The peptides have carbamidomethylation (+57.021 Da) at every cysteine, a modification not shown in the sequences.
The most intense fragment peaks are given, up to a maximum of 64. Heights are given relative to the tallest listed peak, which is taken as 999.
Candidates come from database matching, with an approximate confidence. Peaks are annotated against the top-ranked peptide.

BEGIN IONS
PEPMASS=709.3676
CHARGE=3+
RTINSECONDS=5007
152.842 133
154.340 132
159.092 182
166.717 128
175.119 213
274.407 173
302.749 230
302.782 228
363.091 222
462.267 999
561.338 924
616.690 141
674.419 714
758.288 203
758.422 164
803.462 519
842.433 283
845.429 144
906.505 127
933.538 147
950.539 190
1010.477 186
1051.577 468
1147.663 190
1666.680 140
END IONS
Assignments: 462.267 is y4, 561.338 is y5, 674.419 is y6, 803.462 is y7, 1051.577 is y9, 175.119 is y1, 950.539 is y8
Sequence: GESGLFQNELTFEIVSSLR [high, 90%]
Modifications: none; Elemental formula: C94H148N24O32; Precursor error: +5.6 ppm; Intensity explained: 56%; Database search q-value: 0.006; From protein: Bent, isoform F (bt, D1YSG0); Protein positions: 5617-5635; Organism: Drosophila melanogaster

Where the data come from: Sample: Drosophila melanogaster. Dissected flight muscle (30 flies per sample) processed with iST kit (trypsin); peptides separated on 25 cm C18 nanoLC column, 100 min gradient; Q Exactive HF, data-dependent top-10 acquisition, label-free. The proteins had been digested by trypsin. Spectra were recorded on Q Exactive HF using HCD fragmentation.